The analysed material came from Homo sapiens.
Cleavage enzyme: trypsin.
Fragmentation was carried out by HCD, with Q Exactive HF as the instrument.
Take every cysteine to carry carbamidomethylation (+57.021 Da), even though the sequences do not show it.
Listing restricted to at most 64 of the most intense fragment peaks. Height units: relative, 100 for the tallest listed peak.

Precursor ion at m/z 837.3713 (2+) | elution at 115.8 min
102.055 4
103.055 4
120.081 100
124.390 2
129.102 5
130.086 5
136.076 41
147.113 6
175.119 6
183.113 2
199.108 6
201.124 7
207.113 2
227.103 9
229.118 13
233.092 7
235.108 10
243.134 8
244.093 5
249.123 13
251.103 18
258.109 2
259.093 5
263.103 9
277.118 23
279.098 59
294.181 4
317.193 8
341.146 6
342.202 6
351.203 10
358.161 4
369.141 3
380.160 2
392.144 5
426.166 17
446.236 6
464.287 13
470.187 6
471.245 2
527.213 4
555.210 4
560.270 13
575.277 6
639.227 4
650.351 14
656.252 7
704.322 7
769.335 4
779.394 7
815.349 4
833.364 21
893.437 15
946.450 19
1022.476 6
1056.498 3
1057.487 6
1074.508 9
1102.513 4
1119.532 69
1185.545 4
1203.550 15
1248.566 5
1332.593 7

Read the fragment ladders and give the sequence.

Given a precursor m/z of 837.3713 and a charge of 2+, the neutral mass equals 1672.728 Da.

y series from the C-terminal end, starting value H2O + H+ (19.018):
y1 147.113: +128.095 = K
y2 294.181: +147.068 = F
y3 351.203: +57.022 = G
y4 464.287: +113.084 = L/I
y 650.351: +186.064 = possibly W, or A + D, or E + G (order not shown)
y 779.394: +129.043 = E
y 893.437: +114.043 = N
y 1022.476: +129.039 = E
y 1119.532: +97.056 = P
y 1248.566: +129.034 = E
MH+ exceeds the last y ion by 425.17, corresponding to unidentified residues

b series from the N-terminal end, starting value H+ (1.007):
b2 279.098: +278.091 = possibly D + Y, or F + M, or M + M(+15.99) (order not shown)
b3 426.166: +147.068 = F
b4 555.210: +129.044 = E

So far the sequence reads <278.091>FEPENE<186.064>LGFK, with masses in place of the unread parts. Leu and Ile weigh the same, so both are written L.

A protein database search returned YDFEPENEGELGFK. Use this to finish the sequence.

- YD: calculated 278.090, observed 278.091
- GE: calculated 186.064, observed 186.064
Total: 1672.726 Da calculated, 1672.728 Da from the precursor.

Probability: 0.99
Annotated peaks: y1+ 147.113, y2+ 294.181, y3+ 351.203, y4+ 464.287, y6+ 650.351, y7+ 779.394, y8+ 893.437, y9+ 1022.476, y10+ 1119.532, y10++ 560.270, y11+ 1248.566, b2+ 279.098, b3+ 426.166, b4+ 555.210, y1-H2O+ 129.102, y1-NH3+ 130.086, y10-NH3+ 1102.513, a2+ 251.103, a4+ 527.213, internal EP-CO 199.108, internal EP 227.103, internal DF-CO 235.108, internal EL 243.134, internal EN 244.093, internal FE-CO 249.123, internal DF 263.103, internal FE 277.118, internal PEN 341.146, internal DFE 392.144, internal EPEN 470.187, internal PENEGE 656.252, immonium E 102.055, immonium F 120.081, immonium Y 136.076